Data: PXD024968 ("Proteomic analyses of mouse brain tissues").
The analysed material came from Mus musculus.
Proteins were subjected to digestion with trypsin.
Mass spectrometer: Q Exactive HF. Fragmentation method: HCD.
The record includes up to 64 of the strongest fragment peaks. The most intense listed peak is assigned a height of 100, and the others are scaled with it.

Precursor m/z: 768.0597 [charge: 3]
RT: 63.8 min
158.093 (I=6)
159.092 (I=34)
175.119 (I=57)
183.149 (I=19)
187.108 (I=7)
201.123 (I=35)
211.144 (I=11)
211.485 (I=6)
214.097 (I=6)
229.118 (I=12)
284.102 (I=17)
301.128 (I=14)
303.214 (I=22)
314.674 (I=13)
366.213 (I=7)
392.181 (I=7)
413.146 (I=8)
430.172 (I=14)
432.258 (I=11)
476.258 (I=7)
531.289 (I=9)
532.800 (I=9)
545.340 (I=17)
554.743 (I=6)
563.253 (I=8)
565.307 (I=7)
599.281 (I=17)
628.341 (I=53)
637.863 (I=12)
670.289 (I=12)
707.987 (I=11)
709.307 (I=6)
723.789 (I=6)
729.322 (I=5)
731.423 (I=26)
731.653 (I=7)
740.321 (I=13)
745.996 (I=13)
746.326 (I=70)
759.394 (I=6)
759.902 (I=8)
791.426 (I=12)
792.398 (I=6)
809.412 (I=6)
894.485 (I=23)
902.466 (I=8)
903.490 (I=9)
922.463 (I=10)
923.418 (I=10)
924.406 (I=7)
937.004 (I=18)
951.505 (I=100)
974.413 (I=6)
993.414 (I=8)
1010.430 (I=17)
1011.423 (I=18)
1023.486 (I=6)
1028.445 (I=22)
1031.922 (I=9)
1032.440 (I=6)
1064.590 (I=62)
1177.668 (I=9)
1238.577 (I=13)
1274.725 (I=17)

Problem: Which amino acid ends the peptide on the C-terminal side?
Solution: Arginine (R)

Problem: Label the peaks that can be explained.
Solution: 175.12 -> y1, 303.21 -> y2, 432.26 -> y3, 545.34 -> y4, 731.42 -> y5, 366.21 -> y5(2+), 894.49 -> y6, 951.51 -> y7, 476.26 -> y7(2+), 1064.59 -> y8, 532.80 -> y8(2+), 1177.67 -> y9, 1274.73 -> y10, 637.86 -> y10(2+), 937.00 -> y16(2+), 301.13 -> b2, 430.17 -> b3, 1028.45 -> b9, 563.25 -> b10(2+), 1238.58 -> b11, 158.09 -> y1-17, 284.10 -> b2-17, 413.15 -> b3-17, 1010.43 -> b9-18, 1011.42 -> b9-17, 554.74 -> b10-17(2+), 183.15 -> int(PI-28), 211.14 -> int(PI), 599.28 -> int(PKDNGS), 159.09 -> imm. W

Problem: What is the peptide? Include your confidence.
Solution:
* WNEPKDNGSPILGYWLEKR, high

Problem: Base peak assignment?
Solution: m/z 951.505 is labelled y7, which refers to the last 7 residues (GYWLEKR), charge 1+.

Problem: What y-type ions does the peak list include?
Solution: y1, y2, y3, y4, y5, y6, y7, y8, y9, y10 and y16.